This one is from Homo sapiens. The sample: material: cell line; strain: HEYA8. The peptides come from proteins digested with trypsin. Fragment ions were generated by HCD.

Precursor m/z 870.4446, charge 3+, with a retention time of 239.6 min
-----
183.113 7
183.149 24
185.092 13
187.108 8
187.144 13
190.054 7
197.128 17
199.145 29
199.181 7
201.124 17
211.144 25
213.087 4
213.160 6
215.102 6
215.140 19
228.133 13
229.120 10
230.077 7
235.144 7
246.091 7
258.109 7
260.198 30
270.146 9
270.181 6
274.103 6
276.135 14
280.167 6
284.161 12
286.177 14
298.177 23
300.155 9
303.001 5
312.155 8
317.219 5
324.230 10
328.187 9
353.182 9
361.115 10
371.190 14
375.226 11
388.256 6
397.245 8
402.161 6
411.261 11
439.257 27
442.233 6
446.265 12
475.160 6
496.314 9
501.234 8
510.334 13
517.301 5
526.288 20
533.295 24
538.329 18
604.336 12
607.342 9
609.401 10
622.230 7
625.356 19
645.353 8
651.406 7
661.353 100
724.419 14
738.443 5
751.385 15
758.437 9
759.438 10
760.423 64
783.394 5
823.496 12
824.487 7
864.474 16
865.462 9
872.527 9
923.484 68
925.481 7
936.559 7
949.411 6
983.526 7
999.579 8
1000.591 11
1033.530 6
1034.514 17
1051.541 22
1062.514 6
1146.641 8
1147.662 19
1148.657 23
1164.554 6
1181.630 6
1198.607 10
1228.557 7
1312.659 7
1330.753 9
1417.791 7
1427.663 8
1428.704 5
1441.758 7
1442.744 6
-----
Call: VVSPIIDVIN[Deamidated]MDNFQYVGASADLK (0.95)
Chemical formula: C117H185N27O38S; Precursor error: +1.0 ppm; Intensity explained: 49%; Organism: Homo sapiens; Stretches of unproven order: P4-I5, I9-D12, L23-K24
Annotated peaks:
- y2, 260.20
- y3, 375.23
- y4, 446.27
- y5, 533.30
- y6, 604.34
- y7, 661.35
- y8, 760.42
- y9, 923.48
- y10, 1051.54
- y11, 1198.61
- y12, 1312.66
- b2, 199.15
- b3, 286.18
- b5, 496.31
- b6, 609.40
- b7, 724.42
- b8, 823.50
- y10-H2O, 1033.53
- y10-NH3, 1034.51
- int. VGA, 228.13
- int. SAD, 274.10
- int. SPI-H2O, 280.17
- int. VSP, 284.16
- int. SPI, 298.18
- int. ADL, 300.16
- int. PII, 324.23
- int. IDV, 328.19
- int. VSPI, 397.25
- int. SPII, 411.26
- int. PIID, 439.26
- int. PIIDV, 538.33
- int. PIIDVI, 651.41